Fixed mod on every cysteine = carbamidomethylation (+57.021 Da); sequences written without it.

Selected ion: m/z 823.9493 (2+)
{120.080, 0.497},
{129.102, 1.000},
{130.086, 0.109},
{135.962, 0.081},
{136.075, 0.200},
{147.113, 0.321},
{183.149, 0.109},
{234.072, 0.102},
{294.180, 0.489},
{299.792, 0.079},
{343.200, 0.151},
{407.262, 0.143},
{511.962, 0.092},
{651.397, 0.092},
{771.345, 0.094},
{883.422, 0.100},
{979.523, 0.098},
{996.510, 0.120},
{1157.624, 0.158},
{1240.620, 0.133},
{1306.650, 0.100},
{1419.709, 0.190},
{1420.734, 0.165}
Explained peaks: 147.113 y1, 294.180 y2, 407.262 y3, 651.397 y5, 1157.624 y9, 1419.709 y11, 343.200 b3, 883.422 b7, 996.510 b8, 1240.620 b10, 129.102 y1-H2O, 130.086 y1-NH3, 120.080 immonium F, 136.075 immonium Y
ID: KVDFTEYLLMIFK
Confidence: 0.99
Mods: none | Molecular formula: C80H123N15O20S | Monoisotopic mass: 1645.8790 Da | Mass error: +3.1 ppm | Explained intensity: 80% | Bond coverage: 8 of 12 | Observed mass: 1645.884 Da | Stretches of unproven order: K1-V2, T5-Y7, L9-M10

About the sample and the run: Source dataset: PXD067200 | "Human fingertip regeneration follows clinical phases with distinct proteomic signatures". The specimen is from Homo sapiens. Conditions of this sample: material: wound fluid; clinical group: fingertip amputation wound; treatment: silicone finger cap. Peptides were produced with trypsin as the protease. Instrument = Q Exactive HF.